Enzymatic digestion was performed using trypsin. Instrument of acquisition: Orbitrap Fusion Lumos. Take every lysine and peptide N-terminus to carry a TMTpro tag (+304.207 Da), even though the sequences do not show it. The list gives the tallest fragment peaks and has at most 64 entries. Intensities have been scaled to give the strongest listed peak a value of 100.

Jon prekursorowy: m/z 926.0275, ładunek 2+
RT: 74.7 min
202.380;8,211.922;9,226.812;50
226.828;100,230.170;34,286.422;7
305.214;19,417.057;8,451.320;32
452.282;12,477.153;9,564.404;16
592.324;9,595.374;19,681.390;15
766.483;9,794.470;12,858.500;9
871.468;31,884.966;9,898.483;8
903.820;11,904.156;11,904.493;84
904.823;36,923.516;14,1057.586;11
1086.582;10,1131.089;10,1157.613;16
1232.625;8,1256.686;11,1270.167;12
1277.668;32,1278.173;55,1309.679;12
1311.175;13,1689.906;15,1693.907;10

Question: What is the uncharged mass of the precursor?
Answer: Subtract 1.00728 from the m/z and multiply the result by 2: 1850.040 Da.

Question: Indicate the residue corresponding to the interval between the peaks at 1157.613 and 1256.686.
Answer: Here the gap is 99.073, a match for valine (V) with its residue mass of 99.068.

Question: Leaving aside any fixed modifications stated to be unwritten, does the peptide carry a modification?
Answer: The answer is no.

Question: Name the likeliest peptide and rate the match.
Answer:
* FTQIEYAVGSK [99%]

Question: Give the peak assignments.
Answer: 451.320: y1, 305.214: tag ion, 595.374: y3, 1157.613: b7, 681.390: b3, 923.516: b5, 452.282: b1, 794.470: b4, 1256.686: b8, 1057.586: y7, 1086.582: b6, 766.483: a4

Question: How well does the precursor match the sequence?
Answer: The computed m/z is 926.0290; the error is therefore -1.6 ppm.

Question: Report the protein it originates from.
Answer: TIGR03545 family protein (Bd2946, Q6MJ40), residues 499 to 509.

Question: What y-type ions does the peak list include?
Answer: y1, y3 and y7.